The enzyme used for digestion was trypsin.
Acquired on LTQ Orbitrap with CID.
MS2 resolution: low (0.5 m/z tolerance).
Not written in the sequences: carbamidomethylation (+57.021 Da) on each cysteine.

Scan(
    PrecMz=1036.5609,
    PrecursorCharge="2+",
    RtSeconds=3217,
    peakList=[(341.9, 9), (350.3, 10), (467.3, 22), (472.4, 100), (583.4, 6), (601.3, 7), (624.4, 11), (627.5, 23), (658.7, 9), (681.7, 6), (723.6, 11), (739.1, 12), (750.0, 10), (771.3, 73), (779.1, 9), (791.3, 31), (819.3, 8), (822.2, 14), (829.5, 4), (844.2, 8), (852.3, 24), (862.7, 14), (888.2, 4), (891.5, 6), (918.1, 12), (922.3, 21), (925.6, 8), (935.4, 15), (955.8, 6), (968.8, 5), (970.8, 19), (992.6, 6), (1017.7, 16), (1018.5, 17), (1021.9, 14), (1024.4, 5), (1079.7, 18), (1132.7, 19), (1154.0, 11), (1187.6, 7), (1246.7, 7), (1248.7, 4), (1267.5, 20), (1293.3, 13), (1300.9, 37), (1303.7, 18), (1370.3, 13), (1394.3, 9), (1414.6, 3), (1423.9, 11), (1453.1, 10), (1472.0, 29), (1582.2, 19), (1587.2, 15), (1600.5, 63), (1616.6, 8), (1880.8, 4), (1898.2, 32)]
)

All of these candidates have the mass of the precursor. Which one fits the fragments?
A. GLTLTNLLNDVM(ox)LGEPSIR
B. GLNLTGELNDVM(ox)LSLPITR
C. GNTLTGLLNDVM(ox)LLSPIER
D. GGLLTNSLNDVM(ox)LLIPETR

GLTLTNLLNDVM(ox)LGEPSIR, candidate A. The counts of b and y ions that match are 14 for A, 2 for B, 4 for C and 2 for D.

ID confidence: near certain
Fragment annotation:
472.4  y4
601.3  y5
658.7  y6
771.3  y7
1017.7  y9
1132.7  y10
1246.7  y11
1587.2  y14
1472.0  b14
1898.2  b18